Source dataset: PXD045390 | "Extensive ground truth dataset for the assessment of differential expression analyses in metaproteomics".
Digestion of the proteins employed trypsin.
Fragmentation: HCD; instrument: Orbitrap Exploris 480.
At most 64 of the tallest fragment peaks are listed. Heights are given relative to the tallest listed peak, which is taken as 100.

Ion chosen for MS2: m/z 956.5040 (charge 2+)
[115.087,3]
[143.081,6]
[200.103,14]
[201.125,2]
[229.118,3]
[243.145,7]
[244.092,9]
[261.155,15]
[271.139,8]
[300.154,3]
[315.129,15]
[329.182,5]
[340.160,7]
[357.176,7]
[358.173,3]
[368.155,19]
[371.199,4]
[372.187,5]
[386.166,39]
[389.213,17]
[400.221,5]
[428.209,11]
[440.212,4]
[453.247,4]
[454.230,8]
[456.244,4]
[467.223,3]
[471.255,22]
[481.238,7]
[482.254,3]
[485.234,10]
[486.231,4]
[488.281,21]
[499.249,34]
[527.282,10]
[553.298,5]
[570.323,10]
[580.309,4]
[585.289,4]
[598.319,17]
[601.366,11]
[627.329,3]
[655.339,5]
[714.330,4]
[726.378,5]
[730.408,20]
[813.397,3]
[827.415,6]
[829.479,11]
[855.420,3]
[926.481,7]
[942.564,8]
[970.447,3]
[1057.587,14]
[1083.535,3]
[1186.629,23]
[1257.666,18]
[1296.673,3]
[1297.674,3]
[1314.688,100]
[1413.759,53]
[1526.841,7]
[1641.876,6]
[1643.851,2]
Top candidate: AAGADIVGAEDLVEIVQGGK
Match confidence: confident, 99%
Monoisotopic mass: 1910.9949 Da | Error: -0.8 ppm | Matched intensity: 84% | Residues the ladder does not order: G18-K20
What each peak is: {"y13": 1314.688, "y14": 1413.759, "b5": 386.166, "b6": 499.249, "y11": 1186.629, "y5-NH3": 471.255, "y5": 488.281, "y7": 730.408, "b5-H2O": 368.155, "y12": 1257.666, "y4": 389.213, "b7": 598.319, "int. AGAD": 315.129, "y3": 261.155, "b3": 200.103, "y10": 1057.587, "y6": 601.366, "y8": 829.479, "a7": 570.323, "int. GAD": 244.092, "b4": 271.139, "y9": 942.564, "b6-H2O": 481.238, "int. GADI": 357.176, "y3-H2O": 243.145, "y15": 1526.841, "y16": 1641.876, "b2": 143.081, "b8": 655.339, "b9": 726.378, "y4-NH3": 372.187, "b7-H2O": 580.309, "b11": 970.447, "b10": 855.420, "a2": 115.087, "int. DI": 229.118, "b12": 1083.535, "int. ADI": 300.154, "y13-H2O isotope": 1297.674, "y13-H2O": 1296.673, "a5": 358.173, "int. DI-CO": 201.125}